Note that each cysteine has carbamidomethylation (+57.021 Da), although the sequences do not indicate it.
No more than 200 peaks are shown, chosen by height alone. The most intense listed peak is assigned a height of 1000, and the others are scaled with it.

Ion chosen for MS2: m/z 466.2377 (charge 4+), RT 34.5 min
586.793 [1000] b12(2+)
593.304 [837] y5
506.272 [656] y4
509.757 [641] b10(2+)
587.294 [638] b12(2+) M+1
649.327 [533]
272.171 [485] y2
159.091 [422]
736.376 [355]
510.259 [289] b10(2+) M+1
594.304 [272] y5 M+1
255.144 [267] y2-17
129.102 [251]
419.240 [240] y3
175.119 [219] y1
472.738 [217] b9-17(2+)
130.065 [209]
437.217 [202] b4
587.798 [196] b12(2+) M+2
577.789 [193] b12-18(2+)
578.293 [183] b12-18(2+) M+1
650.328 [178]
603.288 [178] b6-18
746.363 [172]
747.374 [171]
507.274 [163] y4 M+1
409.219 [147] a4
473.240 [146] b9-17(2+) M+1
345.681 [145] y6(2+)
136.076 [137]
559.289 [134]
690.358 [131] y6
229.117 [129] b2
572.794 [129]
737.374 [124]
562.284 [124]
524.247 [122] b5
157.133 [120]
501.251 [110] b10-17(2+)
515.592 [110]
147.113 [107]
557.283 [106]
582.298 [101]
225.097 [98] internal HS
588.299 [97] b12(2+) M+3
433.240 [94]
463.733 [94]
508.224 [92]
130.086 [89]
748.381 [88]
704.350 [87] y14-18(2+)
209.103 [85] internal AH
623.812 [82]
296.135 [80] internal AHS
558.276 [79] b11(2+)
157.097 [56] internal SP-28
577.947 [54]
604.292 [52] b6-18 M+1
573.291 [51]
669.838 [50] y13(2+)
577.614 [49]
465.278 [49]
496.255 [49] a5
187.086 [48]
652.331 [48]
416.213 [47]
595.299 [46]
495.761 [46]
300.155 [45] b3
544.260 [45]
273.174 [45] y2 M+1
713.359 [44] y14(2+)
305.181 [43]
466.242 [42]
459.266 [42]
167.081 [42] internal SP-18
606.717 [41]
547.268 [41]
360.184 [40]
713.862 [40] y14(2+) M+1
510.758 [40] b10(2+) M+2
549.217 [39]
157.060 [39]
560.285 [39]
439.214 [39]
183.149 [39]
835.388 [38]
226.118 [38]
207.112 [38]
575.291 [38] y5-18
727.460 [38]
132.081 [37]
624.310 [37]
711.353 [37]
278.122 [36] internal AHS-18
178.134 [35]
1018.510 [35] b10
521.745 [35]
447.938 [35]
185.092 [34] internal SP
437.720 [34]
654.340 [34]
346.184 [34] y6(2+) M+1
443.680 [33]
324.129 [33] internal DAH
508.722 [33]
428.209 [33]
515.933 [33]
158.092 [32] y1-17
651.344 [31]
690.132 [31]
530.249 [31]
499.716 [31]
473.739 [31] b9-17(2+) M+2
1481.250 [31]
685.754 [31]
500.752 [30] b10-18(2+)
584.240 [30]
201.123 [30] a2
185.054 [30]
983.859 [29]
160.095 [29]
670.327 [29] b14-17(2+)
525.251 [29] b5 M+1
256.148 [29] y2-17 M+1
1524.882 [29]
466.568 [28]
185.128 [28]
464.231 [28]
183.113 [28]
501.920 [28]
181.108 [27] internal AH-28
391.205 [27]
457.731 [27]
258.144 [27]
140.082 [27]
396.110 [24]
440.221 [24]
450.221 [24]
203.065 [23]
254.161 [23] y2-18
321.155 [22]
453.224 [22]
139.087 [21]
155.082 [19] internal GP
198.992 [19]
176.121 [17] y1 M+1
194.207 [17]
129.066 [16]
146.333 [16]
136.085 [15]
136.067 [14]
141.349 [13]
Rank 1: LDAHSPRPSGPGPSSFPR
Probability: 0.99
Mods: none; Error: -0.8 ppm; Intensity explained: 59%; Bonds covered: 12 of 17; Taxon: Homo sapiens; Measured neutral mass: 1860.922 Da; Residues whose order the peaks leave open: L1-D2, P6-G10

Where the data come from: The sample is from Homo sapiens. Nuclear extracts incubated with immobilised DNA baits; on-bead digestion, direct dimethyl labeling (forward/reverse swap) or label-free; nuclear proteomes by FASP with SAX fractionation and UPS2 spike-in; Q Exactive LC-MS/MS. The sample: method: label-free. The sample was digested using trypsin. The experiment used HCD for fragmentation.